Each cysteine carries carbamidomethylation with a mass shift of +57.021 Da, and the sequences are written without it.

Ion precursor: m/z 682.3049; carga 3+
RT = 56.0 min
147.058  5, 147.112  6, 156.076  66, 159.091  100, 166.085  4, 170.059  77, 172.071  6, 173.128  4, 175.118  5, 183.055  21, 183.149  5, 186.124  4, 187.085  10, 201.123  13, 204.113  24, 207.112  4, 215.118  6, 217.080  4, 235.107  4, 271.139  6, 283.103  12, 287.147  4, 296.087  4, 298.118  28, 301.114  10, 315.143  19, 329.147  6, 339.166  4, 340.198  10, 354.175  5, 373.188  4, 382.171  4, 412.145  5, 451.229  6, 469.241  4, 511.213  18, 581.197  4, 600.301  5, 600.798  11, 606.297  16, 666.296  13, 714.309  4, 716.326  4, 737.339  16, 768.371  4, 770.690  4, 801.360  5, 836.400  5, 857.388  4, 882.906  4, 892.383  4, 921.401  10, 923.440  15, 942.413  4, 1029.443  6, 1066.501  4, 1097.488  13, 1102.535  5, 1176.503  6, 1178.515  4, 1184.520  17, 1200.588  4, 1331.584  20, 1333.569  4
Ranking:
  WQQ[Deamidated]GNIFSCSVMHEALH 85%
  WQQGN[Deamidated]IFSCSVMHEALH 10%
Formula: C89H129N25O27S2 | Precursor error: -0.1 ppm | Intensity explained: 46% | Bonds covered: 9 of 16 | From protein: Immunoglobulin heavy constant gamma 3 (IGHG3, P01860) | Precursor neutral mass: 2043.893 Da
Fragment annotation under the best match:
y1: 156.076
immonium W: 159.091
internal-GN: 172.071
internal-FS-CO: 207.112
internal-FS: 235.107
a2: 287.147
b2-NH3: 298.118
internal-Q[Deamidated]GN: 301.114
b2: 315.143
y3: 340.198
y4-H2O: 451.229
y4: 469.241
y5: 606.297
y6: 737.339
y14^2: 801.360
y7: 836.400
b7-H2O: 857.388
y16-NH3^2: 921.401
y8: 923.440

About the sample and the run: Species of origin: Homo sapiens. Sample details: material: serum antibodies; extract: desmoglein affinity-purified (bound) fraction; method: LC-MS/MS, Q Exactive Plus. Peptide fragmentation: HCD.